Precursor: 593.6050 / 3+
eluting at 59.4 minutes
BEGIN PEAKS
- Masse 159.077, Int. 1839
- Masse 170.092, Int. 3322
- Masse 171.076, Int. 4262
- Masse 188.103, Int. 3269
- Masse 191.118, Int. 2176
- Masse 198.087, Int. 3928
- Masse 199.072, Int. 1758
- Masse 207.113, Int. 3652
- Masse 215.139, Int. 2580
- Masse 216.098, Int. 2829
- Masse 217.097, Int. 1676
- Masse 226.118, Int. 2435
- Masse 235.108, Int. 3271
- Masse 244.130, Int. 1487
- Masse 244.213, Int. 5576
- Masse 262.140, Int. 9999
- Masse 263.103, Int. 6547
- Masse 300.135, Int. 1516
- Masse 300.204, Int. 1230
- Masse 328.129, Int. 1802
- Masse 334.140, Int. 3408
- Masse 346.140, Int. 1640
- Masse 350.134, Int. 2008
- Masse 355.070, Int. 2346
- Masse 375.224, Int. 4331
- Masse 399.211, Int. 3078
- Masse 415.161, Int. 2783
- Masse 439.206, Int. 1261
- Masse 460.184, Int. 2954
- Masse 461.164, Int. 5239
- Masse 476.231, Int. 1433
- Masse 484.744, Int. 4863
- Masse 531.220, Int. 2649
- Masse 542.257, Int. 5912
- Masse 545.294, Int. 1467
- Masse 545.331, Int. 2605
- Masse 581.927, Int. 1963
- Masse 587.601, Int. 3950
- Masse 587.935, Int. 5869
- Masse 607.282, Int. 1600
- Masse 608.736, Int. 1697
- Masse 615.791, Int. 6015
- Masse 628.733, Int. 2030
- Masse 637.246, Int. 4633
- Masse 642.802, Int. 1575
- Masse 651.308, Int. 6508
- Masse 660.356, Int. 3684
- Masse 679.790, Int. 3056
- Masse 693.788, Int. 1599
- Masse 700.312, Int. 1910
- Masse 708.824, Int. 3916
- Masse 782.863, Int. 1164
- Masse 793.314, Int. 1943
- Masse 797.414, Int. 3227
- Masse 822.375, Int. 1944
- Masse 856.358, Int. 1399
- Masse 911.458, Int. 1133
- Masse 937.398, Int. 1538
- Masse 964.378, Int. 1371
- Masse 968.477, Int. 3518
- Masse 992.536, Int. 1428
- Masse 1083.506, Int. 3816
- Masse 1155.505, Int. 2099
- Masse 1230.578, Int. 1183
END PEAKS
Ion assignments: 262.140 = y2; 375.224 = y3; 545.331 = y5; 660.356 = y6; 797.414 = y7; 399.211 = y7++; 911.458 = y8; 968.477 = y9; 484.744 = y9++; 1083.506 = y10; 542.257 = y10++; 1230.578 = y11; 615.791 = y11++; 651.308 = y12++; 708.824 = y13++; 216.098 = b2; 244.130 = y2-H2O; 476.231 = y9-NH3++; 607.282 = y11-NH3++; 642.802 = y12-NH3++; 700.312 = y13-NH3++; 198.087 = b2-H2O; 199.072 = b2-NH3; 346.140 = b3-NH3; 460.184 = b4-H2O; 461.164 = b4-NH3; 531.220 = b5-H2O; 793.314 = b7-H2O; 964.378 = b9-H2O; 608.736 = b11-H2O++; 637.246 = b12-H2O++; 693.788 = b13-H2O++; 188.103 = a2; 587.601 = p-H2O+++; 207.113 = internal SF-CO; 217.097 = internal SF-H2O; 235.108 = internal SF; 263.103 = internal FD; 334.140 = internal FDA; 350.134 = internal SFD; 587.935 = p-H2O+++ isotope
Candidate peptides:
- QSFDAFDGNHDGILDK: firm, 99%
Formula: C77H111N21O28
Theoretical neutral mass: 1777.7907 Da
Share of listed intensity explained: 73%
Cleavages seen: 12 of 15
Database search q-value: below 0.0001
Protein: Calponin homology domain protein, putative (EHI_199000, C4LWU6)
Residues: 491-506
Stretches of unproven order: Q1-S2, G12-I13, D15-K16

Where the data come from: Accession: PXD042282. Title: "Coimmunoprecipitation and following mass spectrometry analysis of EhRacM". Species: Entamoeba histolytica HM-1:IMSS. The sample: strain: HM-1:IMSS; material: trophozoites; genotype: empty vector (pEhEx-HA mock); treatment: DSP crosslinking; medium: BIS medium; extract: anti-HA co-immunoprecipitation eluate. Enzyme: trypsin. For these measurements the instrument was Orbitrap Fusion Lumos.